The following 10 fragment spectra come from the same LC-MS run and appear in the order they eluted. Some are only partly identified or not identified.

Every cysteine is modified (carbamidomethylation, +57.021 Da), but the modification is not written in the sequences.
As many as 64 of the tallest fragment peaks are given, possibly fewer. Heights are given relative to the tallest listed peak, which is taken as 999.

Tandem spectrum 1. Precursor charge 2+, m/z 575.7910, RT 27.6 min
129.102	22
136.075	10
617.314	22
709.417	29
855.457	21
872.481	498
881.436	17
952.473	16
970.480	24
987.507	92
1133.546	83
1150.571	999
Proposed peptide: YDVRHRAAY
Probability: 0.90
Labelled peaks: 136.075 = immonium Y, 617.314 = y(5)+, 855.457 = y(7)-NH3+, 872.481 = y(7)+, 881.436 = b(7)-NH3+, 952.473 = b(8)-NH3+, 970.480 = y(8)-NH3+, 987.507 = y(8)+, 1150.571 = p+

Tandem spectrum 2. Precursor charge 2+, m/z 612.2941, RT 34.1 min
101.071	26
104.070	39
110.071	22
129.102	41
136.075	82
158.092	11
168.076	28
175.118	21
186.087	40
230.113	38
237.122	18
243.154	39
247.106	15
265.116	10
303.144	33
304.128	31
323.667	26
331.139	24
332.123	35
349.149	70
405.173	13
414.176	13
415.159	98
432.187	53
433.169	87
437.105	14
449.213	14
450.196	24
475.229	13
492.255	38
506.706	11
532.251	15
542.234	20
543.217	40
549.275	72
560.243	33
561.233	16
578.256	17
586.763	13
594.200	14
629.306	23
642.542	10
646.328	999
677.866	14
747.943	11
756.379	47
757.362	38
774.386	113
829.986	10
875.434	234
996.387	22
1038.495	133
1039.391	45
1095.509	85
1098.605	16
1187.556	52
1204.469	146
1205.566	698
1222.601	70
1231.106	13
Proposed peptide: QGYTQPGPGYR
Probability: 0.99
Labelled peaks: 101.071 = a(1)+, 136.075 = immonium Y, 158.092 = a(2)+, 168.076 = b(2)-H2O+, 175.118 = y(1)+, 186.087 = b(2)+, 230.113 = TQ internal, 237.122 = YT-CO internal, 247.106 = YT-H2O internal, 265.116 = YT internal, 323.667 = y(6)++, 331.139 = b(3)-H2O+, 332.123 = b(3)-NH3+, 349.149 = b(3)+, 432.187 = b(4)-H2O+, 433.169 = b(4)-NH3+, 450.196 = b(4)+, 475.229 = y(4)-NH3+, 492.255 = y(4)+, 532.251 = y(5)-NH3+, 549.275 = y(5)+, 560.243 = b(5)-H2O+, 561.233 = b(5)-NH3+, 578.256 = b(5)+, 629.306 = y(6)-NH3+, 646.328 = y(6)+, 757.362 = y(7)-NH3+, 774.386 = y(7)+, 875.434 = y(8)+, 1038.495 = y(9)+, 1095.509 = y(10)+

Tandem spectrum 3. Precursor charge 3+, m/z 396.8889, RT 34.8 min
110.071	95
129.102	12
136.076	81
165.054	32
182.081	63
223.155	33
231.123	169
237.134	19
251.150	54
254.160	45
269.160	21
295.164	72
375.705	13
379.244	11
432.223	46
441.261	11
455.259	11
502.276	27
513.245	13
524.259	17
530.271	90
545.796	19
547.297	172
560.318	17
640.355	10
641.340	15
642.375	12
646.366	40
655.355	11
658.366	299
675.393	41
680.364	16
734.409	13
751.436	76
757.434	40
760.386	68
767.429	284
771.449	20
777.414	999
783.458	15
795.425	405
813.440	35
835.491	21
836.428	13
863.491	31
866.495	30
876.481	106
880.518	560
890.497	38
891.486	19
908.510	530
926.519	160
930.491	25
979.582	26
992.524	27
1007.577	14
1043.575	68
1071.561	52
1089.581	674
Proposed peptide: VPRFEKHLY
Probability: 0.99
Labelled peaks: 110.071 = immonium H, 136.076 = immonium Y, 182.081 = y(1)+, 295.164 = y(2)+, 379.244 = KHL internal, 432.223 = y(3)+, 530.271 = PRFE internal, 560.318 = y(4)+, 658.366 = PRFEK internal, 757.434 = b(6)+, 795.425 = PRFEKH internal, 836.428 = y(6)+, 876.481 = b(7)-H2O+, 979.582 = a(8)+, 992.524 = y(7)+, 1007.577 = b(8)+, 1071.561 = y(8)-H2O+, 1089.581 = y(8)+

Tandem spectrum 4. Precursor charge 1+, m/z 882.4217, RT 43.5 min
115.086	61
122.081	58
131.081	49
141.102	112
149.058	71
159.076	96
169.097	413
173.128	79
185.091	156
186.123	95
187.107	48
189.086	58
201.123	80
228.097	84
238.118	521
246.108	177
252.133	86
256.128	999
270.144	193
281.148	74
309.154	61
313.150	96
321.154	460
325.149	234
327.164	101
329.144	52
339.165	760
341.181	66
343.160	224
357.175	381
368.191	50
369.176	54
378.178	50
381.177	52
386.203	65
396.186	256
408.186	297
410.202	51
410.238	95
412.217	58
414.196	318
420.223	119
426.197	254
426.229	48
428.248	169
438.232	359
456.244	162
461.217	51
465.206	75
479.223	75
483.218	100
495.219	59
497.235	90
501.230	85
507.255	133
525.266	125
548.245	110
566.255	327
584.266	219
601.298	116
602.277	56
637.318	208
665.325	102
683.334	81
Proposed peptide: SASPASTVY
Probability: 0.99
Labelled peaks: 131.081 = a(2)+, 159.076 = b(2)+, 238.118 = ASP-H2O internal, 246.108 = b(3)+, 256.128 = ASP internal, 281.148 = y(2)+, 325.149 = b(4)-H2O+, 327.164 = ASPA internal, 343.160 = b(4)+, 357.175 = PAST internal, 386.203 = a(5)+, 396.186 = b(5)-H2O+, 414.196 = b(5)+, 456.244 = PASTV internal, 483.218 = b(6)-H2O+, 501.230 = b(6)+, 584.266 = b(7)-H2O+, 602.277 = b(7)+, 637.318 = y(6)+, 683.334 = b(8)-H2O+

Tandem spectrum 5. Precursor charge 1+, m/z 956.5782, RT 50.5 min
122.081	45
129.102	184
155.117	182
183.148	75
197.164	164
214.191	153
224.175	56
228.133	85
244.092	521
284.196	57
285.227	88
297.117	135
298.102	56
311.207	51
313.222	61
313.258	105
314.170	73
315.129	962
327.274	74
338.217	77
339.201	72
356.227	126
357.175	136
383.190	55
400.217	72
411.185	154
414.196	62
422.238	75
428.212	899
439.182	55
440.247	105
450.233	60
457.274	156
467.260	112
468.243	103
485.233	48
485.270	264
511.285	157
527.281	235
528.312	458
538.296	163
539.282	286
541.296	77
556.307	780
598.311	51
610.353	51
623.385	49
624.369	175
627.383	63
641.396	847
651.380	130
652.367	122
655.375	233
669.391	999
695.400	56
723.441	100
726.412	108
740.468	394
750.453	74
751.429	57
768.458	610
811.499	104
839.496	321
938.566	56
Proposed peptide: KINEAIVAV
Probability: 0.99
Labelled peaks: 214.191 = a(2)+, 284.196 = AIV internal, 297.117 = NEA-H2O internal, 314.170 = EAI internal, 315.129 = NEA internal, 356.227 = b(3)+, 357.175 = INE internal, 428.212 = INEA internal, 457.274 = a(4)+, 467.260 = b(4)-H2O+, 468.243 = b(4)-NH3+, 485.270 = b(4)+, 528.312 = a(5)+, 538.296 = b(5)-H2O+, 539.282 = b(5)-NH3+, 556.307 = b(5)+, 641.396 = a(6)+, 651.380 = b(6)-H2O+, 652.367 = b(6)-NH3+, 669.391 = b(6)+, 740.468 = a(7)+, 750.453 = b(7)-H2O+, 751.429 = b(7)-NH3+, 768.458 = b(7)+, 811.499 = a(8)+, 839.496 = b(8)+, 938.566 = p-H2O+

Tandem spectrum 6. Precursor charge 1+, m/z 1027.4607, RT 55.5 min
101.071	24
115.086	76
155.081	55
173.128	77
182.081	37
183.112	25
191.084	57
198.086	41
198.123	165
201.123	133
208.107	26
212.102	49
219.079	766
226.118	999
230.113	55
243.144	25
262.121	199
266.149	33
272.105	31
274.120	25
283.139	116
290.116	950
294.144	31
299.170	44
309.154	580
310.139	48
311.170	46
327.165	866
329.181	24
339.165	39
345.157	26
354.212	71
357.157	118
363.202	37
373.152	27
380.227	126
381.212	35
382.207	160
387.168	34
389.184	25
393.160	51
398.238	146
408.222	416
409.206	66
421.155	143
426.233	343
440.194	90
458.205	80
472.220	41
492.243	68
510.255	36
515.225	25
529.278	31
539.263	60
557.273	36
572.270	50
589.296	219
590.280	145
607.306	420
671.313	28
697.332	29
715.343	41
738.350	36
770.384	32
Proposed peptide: M[Oxidation]AAMPQTVY
Probability: 0.99
Labelled peaks: 101.071 = immonium Q, 155.081 = b(2)-CH4SO+, 182.081 = y(1)+, 191.084 = a(2)+, 219.079 = b(2)+, 226.118 = b(3)-CH4SO+, 262.121 = a(3)+, 274.120 = AAM internal, 290.116 = b(3)+, 309.154 = PQT-H2O internal, 311.170 = QTV-H2O internal, 327.165 = PQT internal, 329.181 = QTV internal, 357.157 = b(4)-CH4SO+, 393.160 = a(4)+, 421.155 = b(4)+, 426.233 = PQTV internal, 458.205 = MPQT internal, 492.243 = y(4)-H2O+, 510.255 = y(4)+, 589.296 = y(5)-H2O+, 590.280 = y(5)-NH3+, 607.306 = y(5)+, 738.350 = y(6)+

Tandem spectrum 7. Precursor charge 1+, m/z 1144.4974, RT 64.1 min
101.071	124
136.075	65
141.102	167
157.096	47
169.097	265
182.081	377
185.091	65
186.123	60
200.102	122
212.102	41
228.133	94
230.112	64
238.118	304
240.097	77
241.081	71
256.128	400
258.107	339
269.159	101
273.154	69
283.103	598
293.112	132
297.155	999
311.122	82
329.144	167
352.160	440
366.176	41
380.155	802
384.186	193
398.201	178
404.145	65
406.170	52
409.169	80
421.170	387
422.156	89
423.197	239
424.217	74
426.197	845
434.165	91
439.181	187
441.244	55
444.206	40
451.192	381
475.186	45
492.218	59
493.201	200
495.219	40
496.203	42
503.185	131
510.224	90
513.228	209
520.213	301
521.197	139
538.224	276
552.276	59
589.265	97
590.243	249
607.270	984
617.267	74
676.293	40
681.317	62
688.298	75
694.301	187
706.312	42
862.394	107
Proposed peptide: [Gln->pyro-Glu]-QGNPASPAQEY
Probability: 0.90
Labelled peaks: 101.071 = immonium Q, 136.075 = immonium Y, 141.102 = PA-CO internal, 157.096 = SP-CO internal, 169.097 = PA internal, 182.081 = y(1)+, 185.091 = SP internal, 200.102 = AQ internal, 212.102 = NP internal, 230.112 = QE-CO internal, 238.118 = PAS-H2O internal, 240.097 = QE-H2O internal, 256.128 = PAS internal, 258.107 = QE internal, 283.103 = b(3)+, 293.112 = y(2)-H2O+, 297.155 = PAQ internal, 311.122 = y(2)+, 329.144 = AQE internal, 352.160 = a(4)+, 380.155 = b(4)+, 384.186 = SPAQ internal, 421.170 = y(3)-H2O+, 423.197 = a(5)+, 424.217 = PASPA internal, 426.197 = PAQE internal, 434.165 = b(5)-NH3+, 439.181 = y(3)+, 451.192 = b(5)+, 520.213 = b(6)-H2O+, 521.197 = b(6)-NH3+, 538.224 = b(6)+, 552.276 = PASPAQ internal, 589.265 = y(5)-H2O+, 590.243 = y(5)-NH3+, 607.270 = y(5)+, 617.267 = b(7)-H2O+, 676.293 = y(6)-H2O+, 688.298 = b(8)-H2O+, 694.301 = y(6)+, 706.312 = b(8)+, 862.394 = y(8)+

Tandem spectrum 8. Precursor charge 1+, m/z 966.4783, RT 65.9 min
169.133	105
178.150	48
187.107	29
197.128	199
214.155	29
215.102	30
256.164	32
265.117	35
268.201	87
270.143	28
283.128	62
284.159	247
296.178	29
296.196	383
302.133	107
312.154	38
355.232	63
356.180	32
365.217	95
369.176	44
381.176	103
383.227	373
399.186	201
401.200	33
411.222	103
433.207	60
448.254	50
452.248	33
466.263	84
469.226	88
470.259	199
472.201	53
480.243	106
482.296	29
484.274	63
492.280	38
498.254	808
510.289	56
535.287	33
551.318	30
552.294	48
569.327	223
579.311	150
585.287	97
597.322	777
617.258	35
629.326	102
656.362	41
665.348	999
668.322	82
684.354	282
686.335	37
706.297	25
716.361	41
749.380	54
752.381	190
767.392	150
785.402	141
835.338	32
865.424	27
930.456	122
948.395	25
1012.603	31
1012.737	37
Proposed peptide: DVSPVVSTY
Probability: 0.99
Labelled peaks: 169.133 = PV-CO internal, 187.107 = a(2)+, 197.128 = PV internal, 215.102 = b(2)+, 265.117 = y(2)-H2O+, 283.128 = y(2)+, 284.159 = VSP internal, 296.196 = PVV internal, 302.133 = b(3)+, 381.176 = b(4)-H2O+, 383.227 = VSPV internal, 399.186 = b(4)+, 469.226 = y(4)+, 470.259 = a(5)+, 480.243 = b(5)-H2O+, 484.274 = PVVST internal, 498.254 = b(5)+, 569.327 = a(6)+, 579.311 = b(6)-H2O+, 597.322 = b(6)+, 656.362 = a(7)+, 665.348 = y(6)+, 684.354 = b(7)+, 752.381 = y(7)+, 767.392 = b(8)-H2O+, 785.402 = b(8)+

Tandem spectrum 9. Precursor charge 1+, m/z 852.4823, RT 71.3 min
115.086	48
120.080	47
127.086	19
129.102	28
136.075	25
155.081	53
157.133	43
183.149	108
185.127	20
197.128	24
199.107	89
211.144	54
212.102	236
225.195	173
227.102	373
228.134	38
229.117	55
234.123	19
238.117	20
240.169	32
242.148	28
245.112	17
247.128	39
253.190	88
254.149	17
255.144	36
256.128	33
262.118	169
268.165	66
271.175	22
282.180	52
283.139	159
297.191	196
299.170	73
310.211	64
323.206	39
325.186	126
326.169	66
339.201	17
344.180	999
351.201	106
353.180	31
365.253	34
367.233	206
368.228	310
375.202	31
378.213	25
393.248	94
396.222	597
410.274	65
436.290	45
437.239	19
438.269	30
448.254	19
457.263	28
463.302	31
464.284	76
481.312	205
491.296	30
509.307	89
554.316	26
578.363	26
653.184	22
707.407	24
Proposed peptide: IAGPGLPDL
Probability: 0.50
Other possibilities: NAIPIPDL (confidence 0.45)
Different peptides fit this precursor.
Labelled peaks (first sequence): 157.133 = a(2)+, 185.127 = b(2)+, 212.102 = GPG internal, 229.117 = y(2)-H2O+, 242.148 = b(3)+, 247.128 = y(2)+, 268.165 = PGL internal, 283.139 = AGPG internal, 325.186 = GPGL internal, 326.169 = y(3)-H2O+, 339.201 = b(4)+, 344.180 = y(3)+, 368.228 = a(5)+, 378.213 = b(5)-H2O+, 396.222 = b(5)+, 457.263 = y(4)+, 481.312 = a(6)+, 491.296 = b(6)-H2O+, 509.307 = b(6)+

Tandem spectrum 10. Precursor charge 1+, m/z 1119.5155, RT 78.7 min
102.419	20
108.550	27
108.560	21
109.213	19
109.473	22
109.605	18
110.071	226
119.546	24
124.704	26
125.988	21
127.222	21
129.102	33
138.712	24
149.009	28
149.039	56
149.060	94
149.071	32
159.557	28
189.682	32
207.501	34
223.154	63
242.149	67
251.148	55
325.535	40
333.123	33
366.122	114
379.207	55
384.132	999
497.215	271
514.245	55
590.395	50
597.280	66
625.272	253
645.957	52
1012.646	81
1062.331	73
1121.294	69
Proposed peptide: DMHIQITDF
Probability: 0.90
Labelled peaks: 110.071 = immonium H, 242.149 = IQ internal, 379.207 = HIQ internal, 384.132 = b(3)+, 497.215 = b(4)+, 597.280 = a(5)+, 625.272 = b(5)+

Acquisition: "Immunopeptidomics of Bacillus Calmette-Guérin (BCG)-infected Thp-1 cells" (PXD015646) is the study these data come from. PMA-differentiated THP-1 cells infected with BCG-GFP; lysis, immunoprecipitation with W6/32 (HLA class I), acid elution, RP-HPLC cleanup into two pooled fractions (odd/even); nanoLC-MS/MS on Orbitrap Fusion Lumos, HCD, searched with no enzyme specificity. Recorded for this sample: organism: Homo sapiens infected with Mycobacterium bovis BCG; strain: THP-1; material: macrophage-like cells (PMA-differentiated); treatment: infection with BCG-GFP; extract: HLA class I-bound peptides (W6/32 immunoprecipitation); fraction: pooled odd HPLC fractions. Peptides analyzed as is, no protease digest. Instrument | Orbitrap Fusion Lumos.